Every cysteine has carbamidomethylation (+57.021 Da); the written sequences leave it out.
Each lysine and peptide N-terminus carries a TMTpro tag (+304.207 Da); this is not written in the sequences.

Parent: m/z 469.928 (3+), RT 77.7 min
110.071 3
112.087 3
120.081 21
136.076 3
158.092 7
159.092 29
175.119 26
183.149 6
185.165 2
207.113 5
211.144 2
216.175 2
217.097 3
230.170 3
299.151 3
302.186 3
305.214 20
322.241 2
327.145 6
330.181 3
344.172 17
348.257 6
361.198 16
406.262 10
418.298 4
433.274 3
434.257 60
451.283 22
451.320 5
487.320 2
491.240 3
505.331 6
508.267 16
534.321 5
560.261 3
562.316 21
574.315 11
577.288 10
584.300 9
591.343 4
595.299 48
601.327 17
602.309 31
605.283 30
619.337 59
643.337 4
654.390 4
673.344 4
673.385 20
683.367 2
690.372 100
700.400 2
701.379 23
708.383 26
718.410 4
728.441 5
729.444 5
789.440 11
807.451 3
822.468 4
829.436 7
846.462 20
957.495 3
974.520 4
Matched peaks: y1 175.119, y2 361.198, y3 508.267, y4 577.288, y5 690.372, y6 789.440, y7 846.462, y8 974.520, b1 434.257, b2 562.316, b3 619.337, b4 718.410, y1-NH3 158.092, y2-NH3 344.172, y3-NH3 491.240, y4-NH3 560.261, y5-NH3 673.344, y7-NH3 829.436, y8-NH3 957.495, b3-H2O 601.327, b3-NH3 602.309, b4-H2O 700.400, b4-NH3 701.379, a1 406.262, a2 534.321, a3 591.343, internal-S[Dehydrated]F 217.097, internal-LS[Dehydrated]F 330.181, imm R-NH3 112.087, imm F 120.081, imm W 159.092, whole tag 305.214
Assignment: EQGVLS[Dehydrated]FWR
Confidence: moderate, 80%
Close rivals: none close

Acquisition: The material is from Rattus norvegicus. The sample was digested using trypsin. MS instrument: Q Exactive HF.